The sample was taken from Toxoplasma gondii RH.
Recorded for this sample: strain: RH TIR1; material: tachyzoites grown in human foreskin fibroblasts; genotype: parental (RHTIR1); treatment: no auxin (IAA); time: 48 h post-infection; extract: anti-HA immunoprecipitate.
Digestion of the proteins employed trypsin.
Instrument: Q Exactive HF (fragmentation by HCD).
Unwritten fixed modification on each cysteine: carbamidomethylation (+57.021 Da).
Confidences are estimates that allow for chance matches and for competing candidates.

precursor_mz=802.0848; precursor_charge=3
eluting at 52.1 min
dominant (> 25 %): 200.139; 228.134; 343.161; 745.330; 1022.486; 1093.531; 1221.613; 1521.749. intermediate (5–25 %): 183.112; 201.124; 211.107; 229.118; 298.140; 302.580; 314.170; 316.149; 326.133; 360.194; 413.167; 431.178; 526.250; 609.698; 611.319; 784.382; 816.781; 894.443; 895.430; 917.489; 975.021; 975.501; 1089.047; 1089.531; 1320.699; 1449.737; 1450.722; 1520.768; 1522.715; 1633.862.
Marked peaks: y3 +ANR = 360.19 | y7 = 894.44 | y8 +Q = 1022.49 | y9 +A = 1093.53 | y10 +K = 1221.61 | y10^2 = 611.32 | y11 +V = 1320.70 | y12 +E = 1449.74 | y13 +A = 1520.77 | y14 +I = 1633.86 | y16^2 +SI = 917.49 | y17^2 +D = 975.02 | y19^2 +DL = 1089.05 | b2 +NL = 228.13 | b3 +D = 343.16 | b2-NH3 = 211.11 | b3-NH3 = 326.13 | a2 = 200.14 | internal SI-H2O = 183.11 | internal SI = 201.12 | internal LD = 229.12 | internal LDS-H2O = 298.14 | internal IAE = 314.17 | internal LDS = 316.15 | internal DLDS = 431.18
Rank 1: NLDLDSIIAEVKAQYEEIANR [0.99]
Mods: none
Matched intensity: 72%
Bonds covered: 13 of 20
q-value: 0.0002
Taxon: Homo sapiens
Observed mass: 2403.233 Da
Residues whose order the peaks leave open: N1-L2, S6-I7, Y15-I18, A19-R21